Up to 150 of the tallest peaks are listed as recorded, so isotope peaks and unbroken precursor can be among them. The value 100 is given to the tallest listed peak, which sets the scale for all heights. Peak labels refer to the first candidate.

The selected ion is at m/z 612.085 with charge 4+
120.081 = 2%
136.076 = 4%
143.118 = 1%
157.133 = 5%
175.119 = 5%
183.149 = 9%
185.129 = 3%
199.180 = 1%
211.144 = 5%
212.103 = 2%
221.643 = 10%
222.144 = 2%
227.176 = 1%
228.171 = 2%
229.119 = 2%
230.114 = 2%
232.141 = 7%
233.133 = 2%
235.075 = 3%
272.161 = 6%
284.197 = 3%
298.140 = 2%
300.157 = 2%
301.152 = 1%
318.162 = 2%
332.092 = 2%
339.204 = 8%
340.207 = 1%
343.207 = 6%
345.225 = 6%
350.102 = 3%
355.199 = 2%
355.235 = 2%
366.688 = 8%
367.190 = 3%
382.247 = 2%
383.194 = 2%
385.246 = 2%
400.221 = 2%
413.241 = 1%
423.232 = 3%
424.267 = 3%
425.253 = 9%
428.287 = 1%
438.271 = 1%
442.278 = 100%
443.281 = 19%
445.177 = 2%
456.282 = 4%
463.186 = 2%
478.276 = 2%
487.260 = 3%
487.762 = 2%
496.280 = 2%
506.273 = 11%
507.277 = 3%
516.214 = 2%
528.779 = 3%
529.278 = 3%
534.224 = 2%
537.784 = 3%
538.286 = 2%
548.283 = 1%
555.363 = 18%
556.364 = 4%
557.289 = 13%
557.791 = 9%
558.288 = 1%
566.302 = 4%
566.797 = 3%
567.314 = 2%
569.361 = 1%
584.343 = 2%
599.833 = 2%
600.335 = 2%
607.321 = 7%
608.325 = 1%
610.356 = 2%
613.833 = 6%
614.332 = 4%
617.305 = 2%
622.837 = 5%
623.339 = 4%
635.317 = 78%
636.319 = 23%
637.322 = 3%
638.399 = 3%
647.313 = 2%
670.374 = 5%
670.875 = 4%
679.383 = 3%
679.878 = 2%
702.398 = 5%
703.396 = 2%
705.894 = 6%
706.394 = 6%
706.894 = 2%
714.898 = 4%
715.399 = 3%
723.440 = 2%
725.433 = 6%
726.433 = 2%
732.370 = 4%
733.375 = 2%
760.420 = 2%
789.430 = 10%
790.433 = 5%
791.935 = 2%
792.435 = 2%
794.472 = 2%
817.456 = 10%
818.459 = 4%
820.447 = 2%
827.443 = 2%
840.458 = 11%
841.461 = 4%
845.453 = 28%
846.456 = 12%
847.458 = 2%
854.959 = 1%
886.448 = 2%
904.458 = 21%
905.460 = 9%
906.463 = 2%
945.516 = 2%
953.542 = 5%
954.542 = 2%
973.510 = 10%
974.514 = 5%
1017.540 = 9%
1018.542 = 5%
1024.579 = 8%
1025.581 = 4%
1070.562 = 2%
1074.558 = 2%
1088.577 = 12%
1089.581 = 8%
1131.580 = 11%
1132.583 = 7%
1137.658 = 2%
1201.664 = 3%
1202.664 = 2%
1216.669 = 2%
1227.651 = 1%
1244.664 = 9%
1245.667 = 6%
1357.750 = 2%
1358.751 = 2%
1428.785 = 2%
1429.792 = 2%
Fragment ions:
136.076  imm. Y
157.133  int IA-CO
175.119  y1
183.149  int PL-CO
185.129  int IA
199.180  int LI-CO
211.144  int PL
212.103  int QT-H2O
221.643  y4(2+)
222.144  y4(2+) iso1
227.176  int LI
229.119  int ID
230.114  int QT
232.141  y2
235.075  int SM[Oxidation]
272.161  int TGL
284.197  int GLI
300.157  int AID
318.162  b5(2+)
332.092  int DSM[Oxidation]-H2O
339.204  int PLQ
340.207  int PLQ iso1
343.207  b3
345.225  y3
350.102  int DSM[Oxidation]
355.235  int GLIA
366.688  b6(2+)
367.190  b6(2+) iso1
385.246  int TGLI
400.221  int LQTG
413.241  int IAID
423.232  b7(2+)
424.267  y4-H2O
425.253  y4-NH3
442.278  y4
443.281  y4 iso1
463.186  int IDSM[Oxidation]
478.276  a4
487.260  b8(2+)
487.762  b8(2+) iso1
506.273  b4
507.277  b4 iso1
528.779  b9-H2O(2+)
529.278  b9-H2O(2+) iso1
537.784  b9(2+)
538.286  b9(2+) iso1
555.363  y5
556.364  y5 iso1
557.289  b10-H2O(2+)
557.791  b10-H2O(2+) iso1
558.288  b10-H2O(2+) iso2
607.321  a5
608.325  a5 iso1
610.356  int PLQTGL
613.833  b11-H2O(2+)
614.332  b11-H2O(2+) iso1
617.305  b5-H2O
622.837  b11(2+)
623.339  b11(2+) iso1
635.317  b5
636.319  b5 iso1
637.322  b5 iso2
638.399  y6-CH4SO
670.374  b12-H2O(2+)
670.875  b12-H2O(2+) iso1
679.383  b12(2+)
702.398  y6
703.396  y6 iso1
705.894  b13-H2O(2+)
706.394  b13-H2O(2+) iso1
706.894  b13-H2O(2+) iso2
714.898  b13(2+)
715.399  b13(2+) iso1
725.433  y7-CH4SO
726.433  y7-CH4SO iso1
732.370  b6
733.375  b6 iso1
789.430  y7
790.433  y7 iso1
791.935  y15-H2O(2+)
792.435  y15-H2O(2+) iso1
817.456  a7
818.459  a7 iso1
820.447  b15-NH3(2+)
827.443  b7-H2O
840.458  y8-CH4SO
841.461  y8-CH4SO iso1
845.453  b7
846.456  b7 iso1
847.458  b7 iso2
886.448  y8-H2O
904.458  y8
905.460  y8 iso1
906.463  y8 iso2
945.516  a8
953.542  y9-CH4SO
954.542  y9-CH4SO iso1
973.510  b8
974.514  b8 iso1
1017.540  y9
1018.542  y9 iso1
1024.579  y10-CH4SO
1025.581  y10-CH4SO iso1
1070.562  y10-H2O
1074.558  b9
1088.577  y10
1089.581  y10 iso1
1131.580  b10
1132.583  b10 iso1
1137.658  y11-CH4SO
1201.664  y11
1202.664  y11 iso1
1216.669  a11
1244.664  b11
1245.667  b11 iso1
1357.750  b12
1358.751  b12 iso1
1428.785  b13
1429.792  b13 iso1
Ranking: {"RSVYEPLQTGLIAIDSM[Oxidation]IPIGR": 0.99}
Calculated mass: 2444.3097 Da | Bonds covered: 19 of 21

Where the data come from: The sample derives from Lathyrus oleraceus. Pea chloroplasts were lysed, and membranes were separated on discontinuous then continuous sucrose gradients. Fractions were TCA-precipitated, gel-loaded and digested in-gel with trypsin. Peptides were run by nano-LC-MS/MS on a CSH C18 column with an Orbitrap Eclipse and searched with Mascot. Recorded for this sample: material: chloroplast membrane fraction; extract: sucrose gradient membrane fraction, in-gel tryptic digest. The proteins were cleaved with trypsin. Acquisition was done on Orbitrap Eclipse.